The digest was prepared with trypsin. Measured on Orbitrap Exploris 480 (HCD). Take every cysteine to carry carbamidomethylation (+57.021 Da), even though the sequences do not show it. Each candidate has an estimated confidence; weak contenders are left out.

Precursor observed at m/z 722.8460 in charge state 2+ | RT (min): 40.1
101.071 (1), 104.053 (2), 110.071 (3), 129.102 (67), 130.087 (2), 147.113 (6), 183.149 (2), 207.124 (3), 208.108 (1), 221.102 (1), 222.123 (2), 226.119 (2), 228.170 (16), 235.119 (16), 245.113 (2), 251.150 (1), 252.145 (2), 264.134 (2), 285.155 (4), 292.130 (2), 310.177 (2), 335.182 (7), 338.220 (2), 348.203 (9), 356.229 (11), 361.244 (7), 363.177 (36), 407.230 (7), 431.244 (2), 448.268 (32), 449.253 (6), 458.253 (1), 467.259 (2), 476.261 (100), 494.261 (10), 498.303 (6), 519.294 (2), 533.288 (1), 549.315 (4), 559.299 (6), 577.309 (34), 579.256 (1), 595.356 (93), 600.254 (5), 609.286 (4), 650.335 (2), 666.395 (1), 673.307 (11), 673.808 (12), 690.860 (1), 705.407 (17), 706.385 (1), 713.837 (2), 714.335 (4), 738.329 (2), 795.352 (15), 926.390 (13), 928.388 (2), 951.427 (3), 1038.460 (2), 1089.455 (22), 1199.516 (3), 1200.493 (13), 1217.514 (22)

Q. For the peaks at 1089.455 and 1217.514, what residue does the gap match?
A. A residue mass of 128.059, that of glutamine (Q), matches the observed gap of 128.059.

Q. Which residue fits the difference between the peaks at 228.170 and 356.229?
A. The separation is 128.059, consistent with glutamine (Q) at residue mass 128.059.

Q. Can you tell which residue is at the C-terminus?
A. K (lysine).

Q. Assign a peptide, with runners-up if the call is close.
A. VKQYMGEDSPYK
Confidence in the match: near certain
Other contenders: none in contention

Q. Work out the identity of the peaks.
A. 147.113: y1 | 310.177: y2 | 407.230: y3 | 494.261: y4 | 609.286: y5 | 738.329: y6 | 795.352: y7 | 926.390: y8 | 1089.455: y9 | 1217.514: y10 | 673.307: y11++ | 228.170: b2 | 356.229: b3 | 519.294: b4 | 650.335: b5 | 951.427: b8 | 1038.460: b9 | 129.102: y1-H2O | 130.087: y1-NH3 | 1200.493: y10-NH3 | 600.254: y10-H2O++ | 338.220: b3-H2O | 713.837: precursor-H2O++ | 714.335: precursor-NH3++ | 101.071: imm(Q) | 104.053: imm(M) | 673.808: y11++ iso1

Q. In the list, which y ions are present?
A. y1, y2, y3, y4, y5, y6, y7, y8, y9, y10 and y11.

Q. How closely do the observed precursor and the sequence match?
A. The theoretical value, m/z 722.8425, yields a relative error of +4.9 ppm.